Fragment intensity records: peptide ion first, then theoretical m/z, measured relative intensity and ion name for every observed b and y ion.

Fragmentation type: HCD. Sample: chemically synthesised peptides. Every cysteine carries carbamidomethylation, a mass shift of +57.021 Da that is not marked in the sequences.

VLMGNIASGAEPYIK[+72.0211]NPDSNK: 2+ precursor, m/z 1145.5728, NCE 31
picco 147.113: 0.23 [y1]
picco 213.160: 0.27 [b2]
picco 261.156: 0.06 [y2]
picco 344.200: 0.06 [b3]
picco 348.188: 0.13 [y3]
picco 401.222: 0.02 [b4]
picco 515.265: 0.15 [b5]
picco 560.267: 0.77 [y5]
picco 628.349: 0.36 [b6]
picco 674.310: 0.41 [y6]
picco 699.386: 0.15 [b7]
picco 786.418: 0.04 [b8]
picco 874.427: 0.17 [y7]
picco 971.983: 0.15 [b18^2]
picco 987.511: 0.10 [y8]
picco 1043.519: 0.10 [b11]
picco 1247.627: 1.00 [y10]
picco 1303.635: 0.02 [b13]
picco 1416.719: 0.03 [b14]
picco 1447.706: 0.11 [y12]
picco 1504.728: 0.06 [y13]
picco 1591.760: 0.11 [y14]
picco 1662.797: 0.26 [y15]
picco 1775.881: 0.01 [y16]

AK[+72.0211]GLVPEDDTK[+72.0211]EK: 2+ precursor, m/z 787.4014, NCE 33
picco 147.113: 0.03 [y1]
picco 272.160: 0.19 [b2]
picco 276.155: 0.02 [y2]
picco 329.182: 0.41 [b3]
picco 442.266: 0.17 [b4]
picco 476.271: 0.06 [y3]
picco 517.238: 0.03 [y8^2]
picco 541.334: 0.05 [b5]
picco 577.319: 0.10 [y4]
picco 692.346: 0.06 [y5]
picco 807.373: 0.06 [y6]
picco 936.416: 0.04 [y7]
picco 1033.468: 1.00 [y8]
picco 1132.537: 0.20 [y9]
picco 1245.621: 0.02 [y10]
picco 1302.642: 0.17 [y11]

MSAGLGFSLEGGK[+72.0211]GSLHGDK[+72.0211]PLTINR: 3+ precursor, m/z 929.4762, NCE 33
picco 175.119: 0.38 [y1]
picco 219.080: 0.13 [b2]
picco 289.162: 0.18 [y2]
picco 290.117: 0.07 [b3]
picco 347.138: 0.21 [b4]
picco 402.246: 0.14 [y3]
picco 460.222: 0.05 [b5]
picco 503.294: 0.21 [y4]
picco 517.244: 0.03 [b6]
picco 611.831: 0.13 [y10^2]
picco 616.378: 0.05 [y5]
picco 668.373: 0.03 [y11^2]
picco 711.889: 0.04 [y12^2]
picco 713.430: 0.52 [y6]
picco 740.399: 0.09 [y13^2]
picco 840.457: 0.07 [y14^2]
picco 868.968: 0.11 [y15^2]
picco 897.479: 0.51 [y16^2]
picco 913.547: 1.00 [y7]
picco 962.000: 0.37 [y17^2]
picco 993.471: 0.04 [b10]
picco 1018.542: 0.21 [y18^2]
picco 1028.573: 0.10 [y8]
picco 1062.058: 0.51 [y19^2]
picco 1085.595: 0.67 [y9]
picco 1135.592: 0.19 [y20^2]
picco 1164.103: 0.37 [y21^2]
picco 1220.645: 0.05 [y22^2]
picco 1222.654: 0.46 [y10]
picco 1249.156: 0.07 [y23^2]
picco 1249.633: 0.12 [b24^2]
picco 1335.738: 0.11 [y11]
picco 1422.770: 0.05 [y12]
picco 1479.791: 0.16 [y13]
picco 1736.929: 0.04 [y15]
picco 1793.950: 0.08 [y16]

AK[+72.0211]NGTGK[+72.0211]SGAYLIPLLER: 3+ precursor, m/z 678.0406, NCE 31
picco 175.119: 0.09 [y1]
picco 272.160: 0.10 [b2]
picco 304.162: 0.02 [y2]
picco 314.195: 0.15 [y5^2]
picco 370.737: 0.04 [y6^2]
picco 386.203: 0.04 [b3]
picco 401.209: 0.05 [b7^2]
picco 417.246: 0.06 [y3]
picco 443.225: 0.02 [b4]
picco 473.235: 0.07 [b9^2]
picco 508.754: 0.05 [b10^2]
picco 530.330: 0.04 [y4]
picco 544.273: 0.01 [b5]
picco 590.286: 0.02 [b11^2]
picco 601.294: 0.03 [b6]
picco 627.382: 1.00 [y5]
picco 646.828: 0.01 [b12^2]
picco 740.466: 0.24 [y6]
picco 801.410: 0.02 [b7]
picco 808.438: 0.01 [b15^2]
picco 853.551: 0.23 [y7]
picco 864.980: 0.01 [b16^2]
picco 888.442: 0.01 [b8]
picco 945.464: 0.03 [b9]
picco 1016.501: 0.11 [b10]
picco 1016.614: 0.17 [y8]
picco 1087.651: 0.03 [y9]
picco 1144.672: 0.03 [y10]
picco 1179.564: 0.04 [b11]
picco 1231.704: 0.04 [y11]
picco 1292.648: 0.02 [b12]
picco 1405.732: 0.01 [b13]

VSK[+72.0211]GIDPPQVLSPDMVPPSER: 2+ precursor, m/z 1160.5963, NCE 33
picco 175.119: 0.30 [y1]
picco 444.245: 0.17 [b4]
picco 585.299: 1.00 [y5]
picco 815.408: 0.16 [y7]
picco 824.922: 0.65 [y15^2]
picco 1027.488: 0.31 [y9]
picco 1114.520: 0.36 [y10]
picco 1227.604: 0.21 [y11]
picco 1326.672: 0.16 [y12]
picco 1454.731: 0.11 [y13]
picco 1551.784: 0.18 [y14]
picco 1648.836: 0.48 [y15]

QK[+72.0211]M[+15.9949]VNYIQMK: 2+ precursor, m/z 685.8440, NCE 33
picco 147.113: 1.00 [y1]
picco 278.153: 0.42 [y2]
picco 329.182: 0.44 [b2]
picco 406.212: 0.42 [y3]
picco 519.296: 0.27 [y4]
picco 682.359: 0.18 [y5]
picco 796.402: 0.25 [y6]
picco 895.471: 0.13 [y7]

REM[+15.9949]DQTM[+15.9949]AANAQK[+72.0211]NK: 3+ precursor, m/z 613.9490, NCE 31
picco 147.113: 0.20 [y1]
picco 261.156: 0.21 [y2]
picco 274.610: 0.05 [b4^2]
picco 286.151: 0.09 [b2]
picco 338.640: 0.11 [b5^2]
picco 387.709: 0.04 [y6^2]
picco 389.163: 0.17 [b6^2]
picco 423.227: 0.01 [y7^2]
picco 433.186: 0.04 [b3]
picco 458.746: 0.01 [y8^2]
picco 461.272: 0.41 [y3]
picco 462.681: 0.29 [b7^2]
picco 498.200: 0.19 [b8^2]
picco 533.718: 0.03 [b9^2]
picco 548.213: 0.25 [b4]
picco 582.788: 0.03 [y10^2]
picco 589.330: 0.30 [y4]
picco 626.258: 0.09 [b11^2]
picco 660.367: 0.43 [y5]
picco 676.272: 0.30 [b5]
picco 774.410: 1.00 [y6]
picco 777.320: 0.40 [b6]
picco 777.848: 0.02 [y13^2]
picco 845.448: 0.33 [y7]
picco 916.485: 0.34 [y8]
picco 924.355: 0.25 [b7]
picco 995.392: 0.20 [b8]
picco 1063.520: 0.11 [y9]
picco 1164.568: 0.01 [y10]